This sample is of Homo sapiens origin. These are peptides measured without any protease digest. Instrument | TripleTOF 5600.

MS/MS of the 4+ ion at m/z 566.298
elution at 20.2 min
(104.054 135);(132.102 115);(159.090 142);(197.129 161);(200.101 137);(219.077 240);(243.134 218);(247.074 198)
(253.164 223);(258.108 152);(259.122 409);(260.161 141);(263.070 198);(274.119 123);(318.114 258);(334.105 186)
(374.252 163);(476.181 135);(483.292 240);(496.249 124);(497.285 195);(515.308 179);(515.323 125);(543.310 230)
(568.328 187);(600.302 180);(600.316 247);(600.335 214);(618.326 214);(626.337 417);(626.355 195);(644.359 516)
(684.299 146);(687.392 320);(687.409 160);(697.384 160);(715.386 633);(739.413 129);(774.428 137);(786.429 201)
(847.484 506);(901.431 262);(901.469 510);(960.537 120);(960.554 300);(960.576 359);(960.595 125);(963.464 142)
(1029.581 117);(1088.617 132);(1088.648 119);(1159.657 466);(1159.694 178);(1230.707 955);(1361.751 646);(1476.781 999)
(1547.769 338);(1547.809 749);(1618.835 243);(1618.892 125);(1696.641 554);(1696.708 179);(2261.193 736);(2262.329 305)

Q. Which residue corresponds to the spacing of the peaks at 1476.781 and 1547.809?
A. Between the peaks lies a gap of 71.028, matching alanine (A), for which the residue mass is 71.037.

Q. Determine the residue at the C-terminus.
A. E, that is, glutamate.

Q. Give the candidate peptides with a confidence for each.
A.
1. LRSWTAADMAAQITKRKWE (99%)

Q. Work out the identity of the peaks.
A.
618.326,y4+
847.484,y6+ +TK
960.554,y7+ +I
1088.617,y8+ +Q
1159.657,y9+ +A
1230.707,y10+ +A
1361.751,y11+ +M
1476.781,y12+ +D
1547.809,y13+ +A
774.428,y13++
1618.835,y14+ +A
543.310,b4+
644.359,b5+ +T
715.386,b6+ +A
786.429,b7+ +A
901.469,b8+ +D
600.316,y4-H2O+
253.164,b2-NH3+
626.337,b5-H2O+
697.384,b6-H2O+
515.308,a4+
687.392,a6+
200.101,int(AQ)
219.077,int(DM-CO)
247.074,int(DM)
258.108,int(AAD)
274.119,int(SW)
318.114,int(ADM)
104.054,immonium M
159.090,immonium W